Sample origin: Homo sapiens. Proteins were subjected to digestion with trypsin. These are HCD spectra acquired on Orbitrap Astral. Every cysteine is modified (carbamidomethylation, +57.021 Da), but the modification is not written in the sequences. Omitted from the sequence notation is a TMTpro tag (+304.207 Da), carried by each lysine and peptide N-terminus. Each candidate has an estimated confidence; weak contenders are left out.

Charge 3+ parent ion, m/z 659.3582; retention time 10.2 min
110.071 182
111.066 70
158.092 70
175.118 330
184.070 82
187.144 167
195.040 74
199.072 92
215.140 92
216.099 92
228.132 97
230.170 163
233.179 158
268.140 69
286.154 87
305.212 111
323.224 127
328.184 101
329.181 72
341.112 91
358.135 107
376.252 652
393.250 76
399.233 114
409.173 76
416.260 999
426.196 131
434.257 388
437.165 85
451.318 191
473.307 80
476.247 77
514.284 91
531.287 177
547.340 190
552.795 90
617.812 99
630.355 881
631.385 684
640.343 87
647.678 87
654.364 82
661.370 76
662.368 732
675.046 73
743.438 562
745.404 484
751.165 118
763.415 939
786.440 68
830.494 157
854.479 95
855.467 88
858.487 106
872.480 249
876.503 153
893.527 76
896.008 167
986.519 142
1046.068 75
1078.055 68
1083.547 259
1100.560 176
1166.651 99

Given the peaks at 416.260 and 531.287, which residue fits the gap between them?
The difference is 115.027, which corresponds to aspartate (D), residue mass 115.027.

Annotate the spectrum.
158.09 [y1-NH3], 175.12 [y1], 187.14 [TL-CO internal], 215.14 [TL internal], 228.13 [LN internal], 286.15 [y2-NH3], 305.21 [cleaved tag], 328.18 [IVD internal], 329.18 [TLN internal], 358.14 [NNE internal], 399.23 [y3-NH3], 416.26 [y3], 434.26 [b1], 531.29 [y4], 547.34 [b2], 630.36 [y5], 662.37 [b3], 743.44 [y6], 745.40 [b4-H2O], 763.42 [b4], 854.48 [y7-H2O], 858.49 [b5-H2O], 872.48 [y7], 876.50 [b5], 986.52 [y8], 1083.55 [y9-NH3], 1100.56 [y9]

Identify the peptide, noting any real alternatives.
- ELDTLNNEIVDLQR (prob. 99%)

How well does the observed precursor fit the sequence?
Since the calculated m/z is 659.3588, the error works out to -1.0 ppm.

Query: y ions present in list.
y1, y3, y4, y5, y6, y7, y8 and y9.

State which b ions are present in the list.
b1, b2, b3, b4 and b5.